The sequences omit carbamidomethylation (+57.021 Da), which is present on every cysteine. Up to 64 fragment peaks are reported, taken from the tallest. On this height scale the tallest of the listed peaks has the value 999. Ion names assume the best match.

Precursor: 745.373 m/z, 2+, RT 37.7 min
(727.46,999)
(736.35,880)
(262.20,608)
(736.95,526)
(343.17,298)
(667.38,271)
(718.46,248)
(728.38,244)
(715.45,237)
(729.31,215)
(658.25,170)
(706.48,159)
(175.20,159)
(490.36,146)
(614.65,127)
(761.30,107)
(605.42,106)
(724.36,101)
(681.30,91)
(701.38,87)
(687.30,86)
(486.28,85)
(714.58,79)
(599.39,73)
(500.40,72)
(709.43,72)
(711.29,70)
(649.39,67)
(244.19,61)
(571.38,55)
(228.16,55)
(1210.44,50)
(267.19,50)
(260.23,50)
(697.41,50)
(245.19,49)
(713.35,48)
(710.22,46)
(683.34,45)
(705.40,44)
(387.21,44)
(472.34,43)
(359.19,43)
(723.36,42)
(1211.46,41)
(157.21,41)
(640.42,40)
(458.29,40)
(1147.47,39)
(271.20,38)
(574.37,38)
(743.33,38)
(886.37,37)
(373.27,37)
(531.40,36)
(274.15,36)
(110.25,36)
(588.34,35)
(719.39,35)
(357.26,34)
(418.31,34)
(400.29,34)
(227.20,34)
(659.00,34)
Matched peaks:
175.20	y1+
262.20	y2+
490.36	y4+
605.42	y5+
761.30	y6+
574.37	y10++
667.38	y12++
228.16	b2+
343.17	b3+
400.29	b4+
157.21	y1-H2O+
244.19	y2-H2O+
359.19	y3-H2O+
472.34	y4-H2O+
588.34	y5-NH3+
743.33	y6-H2O+
486.28	y8-H2O++
711.29	b7-H2O+
701.38	a7+
658.25	b12++ or y12-H2O++
736.35	precursor-H2O++
Likeliest peptide: RADGTLDRDLDSR, 99%
Mods: none
Molecular formula: C58H100N22O24
Calculated monoisotopic mass: 1488.7281 Da
Bonds covered: 9 of 12
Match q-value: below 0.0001
Precursor neutral mass: 1488.731 Da

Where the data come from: In terms of species, the sample is from Salmonella phage SPN3US. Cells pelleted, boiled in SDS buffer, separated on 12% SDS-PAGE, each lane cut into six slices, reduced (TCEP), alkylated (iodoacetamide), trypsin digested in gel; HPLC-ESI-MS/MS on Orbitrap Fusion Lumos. Recorded for this sample: material: cells; medium: M9CA medium with glucose. Enzyme: trypsin. The data come from Orbitrap Fusion Lumos. Low-resolution MS/MS; allow 0.5 m/z on fragment masses.